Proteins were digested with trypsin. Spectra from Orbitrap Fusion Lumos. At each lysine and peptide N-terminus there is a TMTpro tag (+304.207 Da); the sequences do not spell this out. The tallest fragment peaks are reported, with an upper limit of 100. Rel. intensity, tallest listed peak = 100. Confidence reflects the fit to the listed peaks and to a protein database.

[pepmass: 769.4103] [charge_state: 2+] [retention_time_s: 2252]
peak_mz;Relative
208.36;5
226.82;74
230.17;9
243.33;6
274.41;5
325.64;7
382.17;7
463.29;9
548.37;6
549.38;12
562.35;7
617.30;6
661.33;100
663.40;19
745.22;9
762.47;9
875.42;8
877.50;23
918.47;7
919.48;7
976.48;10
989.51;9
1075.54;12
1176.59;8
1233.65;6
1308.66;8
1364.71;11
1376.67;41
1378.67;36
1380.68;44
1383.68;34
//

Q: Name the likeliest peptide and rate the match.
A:
1) GTVTVN[Deamidated]GQTAER, probability 0.99

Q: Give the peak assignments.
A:
  463.29 b2+
  562.35 b3+
  661.33 y6+
  663.40 b4+
  762.47 b5+
  875.42 y8+
  877.50 b6+
  976.48 y9+
  1075.54 y10+
  1176.59 y11+

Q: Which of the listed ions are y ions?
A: y6, y8, y9, y10 and y11.

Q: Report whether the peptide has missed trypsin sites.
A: Missed sites: 0.